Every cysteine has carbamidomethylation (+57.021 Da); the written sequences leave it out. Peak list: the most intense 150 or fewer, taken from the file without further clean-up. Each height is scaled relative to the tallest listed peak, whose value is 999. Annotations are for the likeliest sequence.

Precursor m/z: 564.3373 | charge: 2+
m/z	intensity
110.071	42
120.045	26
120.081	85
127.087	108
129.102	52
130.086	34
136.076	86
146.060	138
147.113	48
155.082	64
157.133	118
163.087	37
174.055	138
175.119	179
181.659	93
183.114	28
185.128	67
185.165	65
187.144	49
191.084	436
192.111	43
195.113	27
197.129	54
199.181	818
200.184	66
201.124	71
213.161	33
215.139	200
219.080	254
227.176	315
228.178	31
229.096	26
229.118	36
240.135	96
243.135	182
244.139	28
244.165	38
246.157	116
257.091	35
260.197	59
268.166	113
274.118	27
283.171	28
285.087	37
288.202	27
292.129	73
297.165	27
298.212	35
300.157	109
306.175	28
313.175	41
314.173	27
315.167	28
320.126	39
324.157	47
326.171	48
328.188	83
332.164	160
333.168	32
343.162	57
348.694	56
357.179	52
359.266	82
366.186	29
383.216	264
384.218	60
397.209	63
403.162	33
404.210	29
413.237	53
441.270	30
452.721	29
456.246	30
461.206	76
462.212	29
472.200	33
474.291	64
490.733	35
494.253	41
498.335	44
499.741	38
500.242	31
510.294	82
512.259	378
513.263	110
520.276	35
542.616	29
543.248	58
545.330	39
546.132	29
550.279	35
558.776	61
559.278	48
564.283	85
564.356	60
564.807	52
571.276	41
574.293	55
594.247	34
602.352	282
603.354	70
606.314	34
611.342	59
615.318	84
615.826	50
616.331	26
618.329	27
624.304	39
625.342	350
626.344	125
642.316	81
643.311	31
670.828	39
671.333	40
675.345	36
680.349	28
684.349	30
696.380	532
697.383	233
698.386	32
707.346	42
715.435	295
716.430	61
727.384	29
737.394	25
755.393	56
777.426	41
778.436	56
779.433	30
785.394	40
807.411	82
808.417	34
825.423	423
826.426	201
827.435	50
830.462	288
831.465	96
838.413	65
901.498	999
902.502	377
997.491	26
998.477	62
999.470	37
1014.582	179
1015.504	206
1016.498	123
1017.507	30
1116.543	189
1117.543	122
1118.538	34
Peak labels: 129.102 -> y1-H2O, 130.086 -> y1-NH3, 147.113 -> y1, 199.181 -> a2, 200.184 -> a2 isotope, 227.176 -> b2, 228.178 -> b2 isotope, 260.197 -> y2, 298.212 -> b3, 300.157 -> internal LAD, 328.188 -> internal DVL, 343.162 -> internal GADV, 357.179 -> internal ADLG, 359.266 -> y3, 413.237 -> b4, 474.291 -> y4, 545.330 -> y5, 602.352 -> y6, 603.354 -> y6 isotope, 715.435 -> y7, 830.462 -> y8, 831.465 -> y8 isotope, 901.498 -> y9, 902.502 -> y9 isotope, 1014.582 -> y10
What it could be:
1. LLADLGADVLK (confidence 0.99)
Mods: none
Molecular formula: C51H90N12O16
Monoisotopic mass: 1126.6598 Da
Precursor mass error: +0.2 ppm
Matched intensity: 32%
Backbone bonds with an ion: 10 of 10
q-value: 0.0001
Protein: Probable CoA-transferase Rv1866 (Rv1866, P95149)
Position in protein: 19-29
Organism: Mycobacterium tuberculosis
Neutral mass: 1126.660 Da
Order taken from the database: none

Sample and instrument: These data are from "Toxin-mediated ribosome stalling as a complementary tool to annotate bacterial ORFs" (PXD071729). Sample source (organism): Mycobacterium tuberculosis H37Rv. Digest: trypsin. The instrument in this experiment was Orbitrap Eclipse.